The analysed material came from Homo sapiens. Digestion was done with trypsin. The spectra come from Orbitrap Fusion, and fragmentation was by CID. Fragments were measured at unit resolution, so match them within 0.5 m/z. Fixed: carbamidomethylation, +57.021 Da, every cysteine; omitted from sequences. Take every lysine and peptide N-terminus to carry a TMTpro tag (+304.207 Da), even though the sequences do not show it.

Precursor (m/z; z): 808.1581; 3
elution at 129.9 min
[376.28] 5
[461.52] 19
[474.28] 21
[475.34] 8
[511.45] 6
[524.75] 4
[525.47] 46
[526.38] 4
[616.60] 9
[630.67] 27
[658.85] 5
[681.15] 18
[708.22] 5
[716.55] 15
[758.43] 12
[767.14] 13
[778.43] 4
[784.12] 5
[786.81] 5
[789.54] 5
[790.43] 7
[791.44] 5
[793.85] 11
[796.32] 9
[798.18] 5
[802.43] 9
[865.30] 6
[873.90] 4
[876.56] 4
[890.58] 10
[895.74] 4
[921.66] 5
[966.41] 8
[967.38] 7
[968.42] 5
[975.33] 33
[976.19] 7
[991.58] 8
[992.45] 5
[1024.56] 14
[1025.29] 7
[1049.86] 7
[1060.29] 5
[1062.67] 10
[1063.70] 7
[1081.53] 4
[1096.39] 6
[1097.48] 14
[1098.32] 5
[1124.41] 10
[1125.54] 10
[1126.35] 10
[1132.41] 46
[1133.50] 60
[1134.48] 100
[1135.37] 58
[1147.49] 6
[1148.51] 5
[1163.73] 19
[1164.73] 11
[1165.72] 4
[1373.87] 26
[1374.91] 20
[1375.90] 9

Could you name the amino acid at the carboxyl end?
Arginine, symbol R.

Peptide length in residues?
The peptide has 17 residues.

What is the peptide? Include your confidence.
ALKQPLTATTLSDVLSR (prob. 0.99)

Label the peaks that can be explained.
525.47: b4^2+, 975.33: b13^2+, 630.67: b6^2+, 1373.87: y13, 474.28: y4, 1374.91: y13 iso1, 1163.73: y11, 461.52: b3^2+, 681.15: b7^2+, 716.55: b8^2+, 1024.56: b14^2+ or y16^2+, 767.14: b9^2+, 1164.73: y11 iso1, 1062.67: y10, 890.58: y8, 802.43: precursor-H2O^3+, 991.58: y9, 475.34: y4 iso1, 1049.86: b4, 1063.70: y10 iso1, 992.45: y9 iso1, 376.28: b1, 789.54: y7, 921.66: b3

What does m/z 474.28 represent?
The signal at m/z 474.28 corresponds to y4, namely the last 4 residues (VLSR), charge 1+.

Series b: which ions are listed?
b1, b3, b4, b6, b7, b8, b9 and b13.

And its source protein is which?
Protein furry homolog-like (FRYL, O94915), residues 1835 to 1851.

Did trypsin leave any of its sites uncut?
1, namely after K3.